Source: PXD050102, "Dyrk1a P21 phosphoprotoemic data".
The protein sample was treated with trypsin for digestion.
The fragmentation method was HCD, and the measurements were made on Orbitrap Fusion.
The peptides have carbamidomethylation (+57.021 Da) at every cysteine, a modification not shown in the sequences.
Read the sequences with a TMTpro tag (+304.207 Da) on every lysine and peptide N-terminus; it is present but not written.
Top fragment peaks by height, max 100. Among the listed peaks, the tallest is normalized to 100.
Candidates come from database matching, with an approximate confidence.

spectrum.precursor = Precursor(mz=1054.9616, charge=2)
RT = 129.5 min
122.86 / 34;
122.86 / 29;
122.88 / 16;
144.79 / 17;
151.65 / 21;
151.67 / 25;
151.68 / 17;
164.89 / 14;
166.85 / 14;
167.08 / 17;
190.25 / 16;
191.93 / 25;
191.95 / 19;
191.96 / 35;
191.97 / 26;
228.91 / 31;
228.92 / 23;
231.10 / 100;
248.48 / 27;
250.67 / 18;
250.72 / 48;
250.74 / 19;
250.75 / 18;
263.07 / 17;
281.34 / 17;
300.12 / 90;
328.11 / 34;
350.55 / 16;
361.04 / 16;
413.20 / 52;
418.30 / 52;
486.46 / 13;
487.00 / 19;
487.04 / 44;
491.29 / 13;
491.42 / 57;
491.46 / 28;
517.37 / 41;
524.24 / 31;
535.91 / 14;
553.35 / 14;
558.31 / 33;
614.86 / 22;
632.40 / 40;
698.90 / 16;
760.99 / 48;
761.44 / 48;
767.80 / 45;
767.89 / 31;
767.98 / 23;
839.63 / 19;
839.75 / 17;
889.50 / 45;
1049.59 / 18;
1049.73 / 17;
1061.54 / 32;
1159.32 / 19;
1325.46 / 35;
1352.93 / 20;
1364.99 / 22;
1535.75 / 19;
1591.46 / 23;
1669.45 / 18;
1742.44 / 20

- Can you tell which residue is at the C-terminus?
  D = aspartate.

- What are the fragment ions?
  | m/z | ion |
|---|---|
| 231.10 | y2 |
| 300.12 | y3-H3PO4 |
| 418.30 | b1 |
| 413.20 | y4-H3PO4 |
| 761.44 | b4 |
| 889.50 | b5 |
| 517.37 | b2 |
| 632.40 | b3 |
| 1061.54 | b7 |

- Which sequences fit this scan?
  IVDEQGDM[Oxidation]DFQIS[Phospho]PD
Confidence in the match: 99%
Could also be: none

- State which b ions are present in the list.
  b1, b2, b3, b4, b5 and b7.

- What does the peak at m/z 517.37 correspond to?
  The signal at m/z 517.37 is annotated b2: the first 2 residues (IV), charge 1+.